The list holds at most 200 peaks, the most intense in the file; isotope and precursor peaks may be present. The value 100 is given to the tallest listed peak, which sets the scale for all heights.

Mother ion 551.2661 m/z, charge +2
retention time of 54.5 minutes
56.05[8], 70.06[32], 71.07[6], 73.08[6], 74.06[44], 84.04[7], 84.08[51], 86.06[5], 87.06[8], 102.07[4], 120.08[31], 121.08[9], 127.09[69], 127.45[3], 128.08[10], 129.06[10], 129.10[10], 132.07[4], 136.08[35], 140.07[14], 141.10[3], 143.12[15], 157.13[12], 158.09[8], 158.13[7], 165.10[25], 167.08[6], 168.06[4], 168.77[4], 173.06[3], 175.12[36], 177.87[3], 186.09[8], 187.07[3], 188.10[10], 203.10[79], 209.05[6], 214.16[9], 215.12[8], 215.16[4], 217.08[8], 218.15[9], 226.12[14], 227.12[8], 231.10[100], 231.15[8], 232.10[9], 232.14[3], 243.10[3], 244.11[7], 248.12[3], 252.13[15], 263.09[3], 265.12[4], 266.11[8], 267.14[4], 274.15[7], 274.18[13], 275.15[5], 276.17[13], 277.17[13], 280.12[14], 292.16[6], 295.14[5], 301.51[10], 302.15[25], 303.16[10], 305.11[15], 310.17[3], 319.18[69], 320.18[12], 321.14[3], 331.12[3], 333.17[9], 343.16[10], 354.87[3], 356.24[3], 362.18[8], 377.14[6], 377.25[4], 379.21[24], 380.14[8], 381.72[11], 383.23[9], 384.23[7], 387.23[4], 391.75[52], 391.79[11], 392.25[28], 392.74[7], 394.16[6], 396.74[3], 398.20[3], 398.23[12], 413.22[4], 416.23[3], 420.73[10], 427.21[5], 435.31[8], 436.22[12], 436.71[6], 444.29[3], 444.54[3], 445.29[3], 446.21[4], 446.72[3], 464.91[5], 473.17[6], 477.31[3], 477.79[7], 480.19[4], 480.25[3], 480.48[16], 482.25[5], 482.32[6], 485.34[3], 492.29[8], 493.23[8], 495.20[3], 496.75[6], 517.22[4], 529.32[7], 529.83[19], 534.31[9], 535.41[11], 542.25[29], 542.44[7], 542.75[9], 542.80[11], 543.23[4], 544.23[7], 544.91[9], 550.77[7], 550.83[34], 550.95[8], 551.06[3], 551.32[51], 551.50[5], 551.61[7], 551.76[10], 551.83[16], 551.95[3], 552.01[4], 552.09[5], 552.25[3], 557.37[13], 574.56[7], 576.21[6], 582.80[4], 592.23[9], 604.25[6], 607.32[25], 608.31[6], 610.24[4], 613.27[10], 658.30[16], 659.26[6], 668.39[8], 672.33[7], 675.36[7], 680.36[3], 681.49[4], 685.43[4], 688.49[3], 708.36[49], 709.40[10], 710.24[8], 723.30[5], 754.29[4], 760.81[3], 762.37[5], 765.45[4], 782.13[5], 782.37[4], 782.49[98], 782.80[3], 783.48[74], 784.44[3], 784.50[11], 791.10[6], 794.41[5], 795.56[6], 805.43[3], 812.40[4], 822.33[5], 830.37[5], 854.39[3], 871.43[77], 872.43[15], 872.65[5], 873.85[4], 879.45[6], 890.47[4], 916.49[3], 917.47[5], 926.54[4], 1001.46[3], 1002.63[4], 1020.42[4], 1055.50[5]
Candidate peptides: {"TEYTDIFGR": "99%"}
PTMs: none | Elemental formula: C49H72N12O17 | Precursor error: +3.5 ppm | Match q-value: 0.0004 | Observed mass: 1100.518 Da
Peak labels: 231.10: b(2) | 203.10: a(2) | 871.43: y(7) | 708.36: y(6) | 74.06: a(1) | 175.12: y(1) | 136.08: Y immonium | 120.08: F immonium | 542.25: precursor-H2O^2 | 607.32: y(5) | 379.21: y(3) | 872.43: y(7) M+1 | 436.22: y(7)^2 | 232.10: b(2) M+1 | 542.75: precursor-H2O^2 M+1 | 493.23: internal YTDI | 362.18: y(3)-NH3 | 158.09: y(1)-NH3 | 492.29: y(4) | 215.12: y(2)-NH3 | 380.14: internal YTD | 84.04: E-H2O immonium | 394.16: b(3) | 427.21: y(7)-H2O^2 | 610.24: b(5) | 854.39: y(7)-NH3 | 232.14: y(2) | 495.20: b(4)

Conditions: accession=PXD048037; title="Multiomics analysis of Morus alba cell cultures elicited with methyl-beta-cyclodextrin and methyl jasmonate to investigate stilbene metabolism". Organism: Morus alba. The sample: material: suspension culture cells; extract: total protein, phenol extraction, tryptic digest. Digestion protease: trypsin. Acquisition: CID on 6550 iFunnel Q-TOF LC/MS.